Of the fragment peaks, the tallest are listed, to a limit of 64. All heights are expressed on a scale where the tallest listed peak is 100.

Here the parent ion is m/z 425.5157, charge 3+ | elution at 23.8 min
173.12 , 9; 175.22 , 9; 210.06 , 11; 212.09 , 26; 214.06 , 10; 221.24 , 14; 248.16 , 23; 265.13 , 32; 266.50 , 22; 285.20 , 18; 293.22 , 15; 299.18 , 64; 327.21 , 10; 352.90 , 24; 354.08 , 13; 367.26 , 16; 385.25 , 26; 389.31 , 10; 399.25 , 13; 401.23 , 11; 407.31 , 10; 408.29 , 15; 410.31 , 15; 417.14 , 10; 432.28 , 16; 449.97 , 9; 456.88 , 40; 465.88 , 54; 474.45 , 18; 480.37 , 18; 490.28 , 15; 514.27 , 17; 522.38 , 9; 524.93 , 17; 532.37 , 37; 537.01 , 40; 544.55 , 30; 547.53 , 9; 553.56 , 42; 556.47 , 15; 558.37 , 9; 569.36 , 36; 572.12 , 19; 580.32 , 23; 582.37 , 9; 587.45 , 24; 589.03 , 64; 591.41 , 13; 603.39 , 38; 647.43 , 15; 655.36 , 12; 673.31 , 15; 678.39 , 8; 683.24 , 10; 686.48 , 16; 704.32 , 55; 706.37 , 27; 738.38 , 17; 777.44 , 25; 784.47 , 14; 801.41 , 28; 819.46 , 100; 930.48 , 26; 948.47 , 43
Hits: {"YYEDGDFHTK": "very strong, 99%"}
Mods: none; Chemical formula: C58H75N13O20; Calculated mass: 1273.5251 Da; Precursor mass error: +0.1 ppm; Bonds covered: 8 of 9; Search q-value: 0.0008; Measured neutral mass: 1273.525 Da; Order taken from the database: T9-K10
Identified fragments: 819.46 y7+; 299.18 a2+; 704.32 y6+; 948.47 y8+; 532.37 y4+; 385.25 y3+; 352.90 y6++; 248.16 y2+; 514.27 b8++ or y4-H2O+; 367.26 y3-H2O+; 647.43 y5+; 556.47 y9++; 410.31 y7++; 327.21 b2+

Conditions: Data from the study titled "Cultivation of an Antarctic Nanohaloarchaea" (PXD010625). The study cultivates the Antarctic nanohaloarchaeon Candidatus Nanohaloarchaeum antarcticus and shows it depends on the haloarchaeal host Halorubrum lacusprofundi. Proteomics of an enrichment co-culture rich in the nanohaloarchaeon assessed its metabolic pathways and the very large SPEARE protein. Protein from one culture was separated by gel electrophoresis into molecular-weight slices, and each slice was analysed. Experimental condition: run type: fraction series; organism: Candidatus Nanohaloarchaeum antarcticus with Halorubrum lacusprofundi (enrichment co-culture); material: cells (whole cell protein extract); extract: SDS-PAGE gel slice, in-gel trypsin digest; fraction: gel slice 175-315 kDa. The proteins were cleaved with trypsin. Instrument of acquisition: Orbitrap Fusion Lumos. Fragment tolerance: 0.5 m/z.